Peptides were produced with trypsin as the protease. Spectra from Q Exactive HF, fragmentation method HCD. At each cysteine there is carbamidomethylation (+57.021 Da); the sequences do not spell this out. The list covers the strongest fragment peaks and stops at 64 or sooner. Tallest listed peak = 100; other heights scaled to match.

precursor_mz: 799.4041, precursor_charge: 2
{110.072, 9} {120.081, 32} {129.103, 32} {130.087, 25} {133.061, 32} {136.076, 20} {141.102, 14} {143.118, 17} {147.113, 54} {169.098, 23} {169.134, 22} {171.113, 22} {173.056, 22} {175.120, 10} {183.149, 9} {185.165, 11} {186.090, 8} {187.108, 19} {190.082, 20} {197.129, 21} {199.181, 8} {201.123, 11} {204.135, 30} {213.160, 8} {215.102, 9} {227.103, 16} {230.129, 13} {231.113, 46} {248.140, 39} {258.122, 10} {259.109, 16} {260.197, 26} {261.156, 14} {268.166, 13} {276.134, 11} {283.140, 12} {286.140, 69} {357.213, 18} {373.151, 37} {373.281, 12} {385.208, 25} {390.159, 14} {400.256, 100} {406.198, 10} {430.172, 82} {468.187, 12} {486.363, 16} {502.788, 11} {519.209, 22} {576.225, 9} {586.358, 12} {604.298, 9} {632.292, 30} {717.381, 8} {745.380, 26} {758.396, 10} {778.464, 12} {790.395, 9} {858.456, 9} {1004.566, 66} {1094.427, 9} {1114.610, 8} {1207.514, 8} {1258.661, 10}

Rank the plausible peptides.
QFNGM[Oxidation]PEYELLIK 0.99

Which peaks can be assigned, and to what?
Imm-F at 120.081; y1-H2O at 129.103; y1-NH3 at 130.087; Imm-Y at 136.076; y1 at 147.113; a2 at 248.140; b2-H2O at 258.122; b2-NH3 at 259.109; y2 at 260.197; b2 at 276.134; b3-NH3 at 373.151; y3 at 373.281; int YEL at 406.198; b4-NH3 at 430.172; y4 at 486.363; y8++ at 502.788; int PEYE at 519.209; b5-H2O at 576.225; int PEYEL at 632.292; int PEYELL at 745.380; y6 at 778.464; precursor-H2O++ at 790.395; y8 at 1004.566; b9-H2O at 1094.427; b10-H2O at 1207.514; y11-CH4SO at 1258.661